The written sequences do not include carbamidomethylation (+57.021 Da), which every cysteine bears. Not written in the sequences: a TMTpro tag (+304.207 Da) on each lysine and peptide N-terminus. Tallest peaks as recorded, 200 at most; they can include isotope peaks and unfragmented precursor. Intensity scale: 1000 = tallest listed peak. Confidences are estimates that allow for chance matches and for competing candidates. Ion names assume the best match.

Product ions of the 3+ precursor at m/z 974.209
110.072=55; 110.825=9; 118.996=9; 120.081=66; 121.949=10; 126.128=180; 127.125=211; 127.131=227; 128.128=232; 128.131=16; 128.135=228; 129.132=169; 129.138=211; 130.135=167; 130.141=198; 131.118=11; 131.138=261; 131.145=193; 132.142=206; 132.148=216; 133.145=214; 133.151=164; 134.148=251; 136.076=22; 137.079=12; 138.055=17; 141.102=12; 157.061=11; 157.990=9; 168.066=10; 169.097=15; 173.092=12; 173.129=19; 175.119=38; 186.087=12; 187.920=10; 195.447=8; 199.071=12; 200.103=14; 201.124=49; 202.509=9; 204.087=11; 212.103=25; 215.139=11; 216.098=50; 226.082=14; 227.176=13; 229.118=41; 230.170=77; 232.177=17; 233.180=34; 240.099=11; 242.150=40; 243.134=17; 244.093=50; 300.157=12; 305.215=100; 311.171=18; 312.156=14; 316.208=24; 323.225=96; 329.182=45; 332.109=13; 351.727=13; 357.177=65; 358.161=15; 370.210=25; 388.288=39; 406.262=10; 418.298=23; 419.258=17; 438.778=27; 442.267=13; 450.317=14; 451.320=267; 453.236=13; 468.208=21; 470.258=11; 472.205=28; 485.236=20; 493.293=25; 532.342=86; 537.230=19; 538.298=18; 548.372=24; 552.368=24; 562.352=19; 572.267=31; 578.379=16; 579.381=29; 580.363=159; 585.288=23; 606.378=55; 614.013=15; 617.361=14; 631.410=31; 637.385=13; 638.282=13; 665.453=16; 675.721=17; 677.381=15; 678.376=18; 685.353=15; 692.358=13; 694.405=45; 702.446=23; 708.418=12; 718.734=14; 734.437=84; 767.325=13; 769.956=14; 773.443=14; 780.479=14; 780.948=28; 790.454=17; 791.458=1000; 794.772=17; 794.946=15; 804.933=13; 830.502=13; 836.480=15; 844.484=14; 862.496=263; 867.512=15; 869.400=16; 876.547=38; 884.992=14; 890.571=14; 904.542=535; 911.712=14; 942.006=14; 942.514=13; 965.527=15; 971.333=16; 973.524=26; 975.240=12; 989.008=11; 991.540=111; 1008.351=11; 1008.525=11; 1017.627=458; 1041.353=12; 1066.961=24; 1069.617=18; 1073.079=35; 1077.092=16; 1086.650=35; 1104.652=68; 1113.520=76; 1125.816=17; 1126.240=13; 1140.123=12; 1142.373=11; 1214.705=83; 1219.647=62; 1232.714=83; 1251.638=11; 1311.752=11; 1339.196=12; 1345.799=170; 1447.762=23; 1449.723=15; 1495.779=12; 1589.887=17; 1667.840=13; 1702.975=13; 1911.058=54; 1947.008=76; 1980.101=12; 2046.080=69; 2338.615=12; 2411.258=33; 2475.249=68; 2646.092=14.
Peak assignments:
| m/z | ion |
|---|---|
| 451.320 | y1 +K |
| 580.363 | y2 +E |
| 694.405 | y3 +N |
| 862.496 | y5 +AP |
| 991.540 | y6 +E |
| 1219.647 | y8 +DL |
| 1447.762 | y10 +DI |
| 406.262 | b1 +T |
| 493.293 | b2 +S |
| 606.378 | b3 +L |
| 734.437 | b4 +Q |
| 791.458 | b5 +G |
| 904.542 | b6 +I |
| 1017.627 | b7 +I |
| 1104.652 | b8 +S |
| 1232.714 | b9 +Q |
| 1345.799 | b10 +L |
| 562.352 | y2-18 |
| 677.381 | y3-17 |
| 844.484 | y5-18 |
| 773.443 | b5-18 |
| 1086.650 | b8-18 |
| 578.379 | a3 |
| 876.547 | a6 |
| 141.102 | AP-28 internal |
| 169.097 | AP internal |
| 173.129 | SL-28 internal |
| 186.087 | QG internal |
| 201.124 | SL internal |
| 212.103 | PN internal |
| 215.139 | LE-28 internal |
| 216.098 | SQ internal |
| 227.176 | II internal |
| 229.118 | DI internal |
| 242.150 | LQ internal |
| 243.134 | LE internal |
| 244.093 | QD internal |
| 311.171 | SLQ-18 internal |
| 329.182 | SLQ internal |
| 357.177 | LQD internal |
| 358.161 | DLE internal |
| 370.210 | QLQ internal |
| 442.267 | IISQ internal |
| 470.258 | LQDI internal |
| 472.205 | QDID internal |
| 485.236 | QLQD internal |
| 305.215 | intact tag |
| 126.128 | reporter ion |
| 127.125 | reporter ion |
| 127.131 | reporter ion |
| 128.128 | reporter ion |
| 128.131 | reporter ion |
| 128.135 | reporter ion |
| 129.132 | reporter ion |
| 129.138 | reporter ion |
| 130.135 | reporter ion |
| 130.141 | reporter ion |
| 131.138 | reporter ion |
| 131.145 | reporter ion |
| 132.142 | reporter ion |
| 132.148 | reporter ion |
| 133.145 | reporter ion |
| 133.151 | reporter ion |
| 134.148 | reporter ion |
ID: TSLQGIISQLQDIDLEAPNEK - 99%
Modifications: only the fixed ones; Formula: C115[13C]14H216N28[15N]4O43; Explained intensity: 76%; Bond coverage: 17 of 20; From protein: Nesprin-2 (LOC103067862, A0A9F5IY19); Taxon: Python bivittatus; Precursor neutral mass: 2919.605 Da; Order not fixed by the main ion series: D12-I13, D14-L15, A17-P18

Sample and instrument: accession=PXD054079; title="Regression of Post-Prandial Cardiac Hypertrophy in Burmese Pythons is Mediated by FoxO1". Sample organism: Python bivittatus. Conditions of this sample: material: heart ventricle tissue; mixed: pooled feeding timepoints (TMT multiplex). Digestion enzyme: trypsin. Instrument: Q Exactive HF-X. These are deconvoluted peaks, so an ion of higher charge, the precursor included, can appear at its 1+ m/z.